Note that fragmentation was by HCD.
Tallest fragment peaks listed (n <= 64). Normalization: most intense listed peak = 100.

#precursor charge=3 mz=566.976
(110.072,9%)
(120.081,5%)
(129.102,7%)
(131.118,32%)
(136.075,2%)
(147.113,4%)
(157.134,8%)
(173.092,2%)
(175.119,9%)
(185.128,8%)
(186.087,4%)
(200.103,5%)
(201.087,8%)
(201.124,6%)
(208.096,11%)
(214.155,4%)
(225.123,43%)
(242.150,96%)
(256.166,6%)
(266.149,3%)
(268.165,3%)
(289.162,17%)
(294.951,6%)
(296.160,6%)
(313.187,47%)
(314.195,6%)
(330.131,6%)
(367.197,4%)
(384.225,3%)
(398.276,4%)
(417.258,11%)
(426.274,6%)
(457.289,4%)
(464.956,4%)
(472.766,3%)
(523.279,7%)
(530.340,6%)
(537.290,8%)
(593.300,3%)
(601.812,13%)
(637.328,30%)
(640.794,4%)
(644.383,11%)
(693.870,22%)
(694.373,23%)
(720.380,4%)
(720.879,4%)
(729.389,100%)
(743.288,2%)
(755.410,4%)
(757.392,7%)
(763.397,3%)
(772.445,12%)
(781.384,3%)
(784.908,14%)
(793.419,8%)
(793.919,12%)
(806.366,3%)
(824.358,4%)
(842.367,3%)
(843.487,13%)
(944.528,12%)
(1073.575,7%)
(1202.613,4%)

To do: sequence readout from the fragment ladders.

Precursor record: m/z 566.976 | charge 3+ | neutral mass 1697.906 Da.

y ladder from the C-terminus, baseline water + proton = 19.018:
y2 289.162: +270.144 = a gap, perhaps N + R
y3 417.258: +128.096 = K
y4 530.340: +113.082 = L/I
y5 644.383: +114.043 = N
y6 772.445: +128.062 = Q
y7 843.487: +71.042 = A
y8 944.528: +101.041 = T
y9 1073.575: +129.047 = E
y10 1202.613: +129.038 = E
Last y -> MH+ (whole peptide): 496.30 = a gap, not read here

The b ions, taken from the N-terminus, build up from a proton (1.007):
b2 242.150: +241.143 = a gap, perhaps L/I + Q
b3 313.187: +71.037 = A
b4 426.274: +113.087 = L/I

From b 426.274, y 1202.613 and the neutral mass: 71.03 = A

So far the sequence reads (241.143 Da)ALAEETAQNLK(270.144 Da), with masses in place of the unread parts. L = Leu or Ile.

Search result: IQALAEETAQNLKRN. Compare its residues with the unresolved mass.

Gap 241.143 -> IQ (241.143)
Gap 270.144 -> RN (270.144)
The peptide's calculated mass is 1697.906 Da.

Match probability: 99%
Fragment assignments:
157.13	int. AL-CO
173.09	int. TA
185.13	int. AL
200.10	int. QA
201.09	int. AE
214.16	a2
225.12	b2-NH3
242.15	b2
256.17	int. ALA
289.16	y2
296.16	b3-NH3
313.19	b3
330.13	int. AEE
384.23	int. QALA
398.28	a4
417.26	y3
426.27	b4
472.77	y8++
530.34	y4
537.29	y9++
593.30	y10-NH3++
601.81	y10++
637.33	y11++
644.38	y5
693.87	y12++
694.37	y12++ M+1
720.38	y13-H2O++
720.88	y13-NH3++
729.39	y13++
755.41	y6-NH3
772.45	y6
784.91	y14-NH3++
793.42	y14++
793.92	y14++ M+1
843.49	y7
944.53	y8
1073.58	y9
1202.61	y10